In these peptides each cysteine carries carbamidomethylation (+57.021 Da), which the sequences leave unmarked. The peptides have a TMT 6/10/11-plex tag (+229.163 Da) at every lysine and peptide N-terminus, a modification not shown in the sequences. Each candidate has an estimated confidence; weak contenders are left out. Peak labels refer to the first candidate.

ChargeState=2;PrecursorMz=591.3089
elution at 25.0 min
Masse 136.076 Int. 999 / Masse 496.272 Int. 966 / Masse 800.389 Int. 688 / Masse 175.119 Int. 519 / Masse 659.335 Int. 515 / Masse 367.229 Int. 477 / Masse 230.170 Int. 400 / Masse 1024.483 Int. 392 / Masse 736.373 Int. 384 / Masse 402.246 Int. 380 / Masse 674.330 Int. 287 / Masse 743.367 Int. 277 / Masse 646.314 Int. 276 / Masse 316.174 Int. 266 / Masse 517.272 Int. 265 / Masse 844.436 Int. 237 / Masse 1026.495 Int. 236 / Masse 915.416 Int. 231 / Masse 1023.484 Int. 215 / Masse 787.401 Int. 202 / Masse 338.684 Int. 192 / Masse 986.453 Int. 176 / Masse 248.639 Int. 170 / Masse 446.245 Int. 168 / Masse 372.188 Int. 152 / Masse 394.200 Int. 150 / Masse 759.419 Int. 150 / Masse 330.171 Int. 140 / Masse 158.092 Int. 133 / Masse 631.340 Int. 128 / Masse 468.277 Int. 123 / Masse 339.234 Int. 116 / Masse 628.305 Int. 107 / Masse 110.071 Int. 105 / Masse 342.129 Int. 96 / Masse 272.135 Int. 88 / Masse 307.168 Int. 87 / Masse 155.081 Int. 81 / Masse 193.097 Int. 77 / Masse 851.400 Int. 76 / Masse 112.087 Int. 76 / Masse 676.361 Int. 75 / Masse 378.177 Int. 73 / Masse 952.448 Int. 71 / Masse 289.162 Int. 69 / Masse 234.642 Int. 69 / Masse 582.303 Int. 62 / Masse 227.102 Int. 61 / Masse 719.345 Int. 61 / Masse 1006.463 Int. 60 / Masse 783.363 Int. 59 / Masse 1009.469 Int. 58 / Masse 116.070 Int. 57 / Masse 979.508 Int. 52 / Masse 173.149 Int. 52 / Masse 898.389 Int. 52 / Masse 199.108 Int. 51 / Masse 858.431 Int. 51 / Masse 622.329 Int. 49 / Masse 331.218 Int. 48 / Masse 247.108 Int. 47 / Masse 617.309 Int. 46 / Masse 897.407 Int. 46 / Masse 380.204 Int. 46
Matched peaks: imm(R-NH3) 112.087; imm(Y) 136.076; y1-NH3 158.092; y1 175.119; whole tag 230.170; b1 331.218; y3-NH3 378.177; b2 446.245; p-H2O++ 582.303; b4 617.309; y6 622.329; b5 674.330; y7-NH3 719.345; y7 736.373; b7 844.436; y8 851.400
Sequence: TDNGGLGYR
Confidence: 0.99
Precursor mass error: -0.6 ppm
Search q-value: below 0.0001

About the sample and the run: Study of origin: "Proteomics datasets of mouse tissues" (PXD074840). Sample organism: Mus musculus. Conditions of this sample: strain: C57BL/6N; sex: male and female mixed in TMT set. Cleaved with trypsin. The instrument was Orbitrap Exploris 240, and the fragmentation method was HCD.